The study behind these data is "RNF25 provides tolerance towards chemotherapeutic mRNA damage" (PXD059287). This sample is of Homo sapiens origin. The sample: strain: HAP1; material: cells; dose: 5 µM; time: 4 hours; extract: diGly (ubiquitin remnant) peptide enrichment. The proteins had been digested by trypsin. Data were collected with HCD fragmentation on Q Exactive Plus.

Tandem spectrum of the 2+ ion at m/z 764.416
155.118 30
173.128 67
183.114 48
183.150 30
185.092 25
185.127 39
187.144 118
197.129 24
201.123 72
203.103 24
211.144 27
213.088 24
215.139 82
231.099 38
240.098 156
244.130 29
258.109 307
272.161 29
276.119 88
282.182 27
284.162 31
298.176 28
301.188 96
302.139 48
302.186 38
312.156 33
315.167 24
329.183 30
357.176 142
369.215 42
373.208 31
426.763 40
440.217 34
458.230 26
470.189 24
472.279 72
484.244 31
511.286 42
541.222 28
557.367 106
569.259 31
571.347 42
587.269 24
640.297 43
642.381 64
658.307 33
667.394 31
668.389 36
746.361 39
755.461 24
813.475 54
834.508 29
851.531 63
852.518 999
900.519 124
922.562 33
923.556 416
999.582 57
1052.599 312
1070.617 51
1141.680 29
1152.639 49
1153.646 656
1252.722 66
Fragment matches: [(185.127, "y1 +R(+10.01)"), (272.161, "y2 +S"), (373.208, "y3 +T"), (472.279, "y4 +V"), (571.347, "y5 +V"), (642.381, "y6 +A"), (755.461, "y7 +I"), (852.518, "y8 +P"), (426.763, "y8(2+)"), (923.556, "y9 +A"), (1052.599, "y10 +E"), (1153.646, "y11 +T"), (1252.722, "y12 +V"), (276.119, "b3 +SST"), (834.508, "y8-18"), (258.109, "b3-18"), (357.176, "b4-18"), (458.230, "b5-18"), (587.269, "b6-18"), (658.307, "b7-18"), (173.128, "int(TV-28)"), (183.114, "int(TV-18)"), (183.150, "int(PI-28)"), (201.123, "int(TV)"), (203.103, "int(TE-28)"), (211.144, "int(PI)"), (213.088, "int(TE-18)"), (231.099, "int(TE)"), (282.182, "int(API)")]
Candidate: SSTVTEAPIAVVTSR(+10.01) 0.99
Modified residues: a heavy SILAC label on R15
Matched intensity: 69%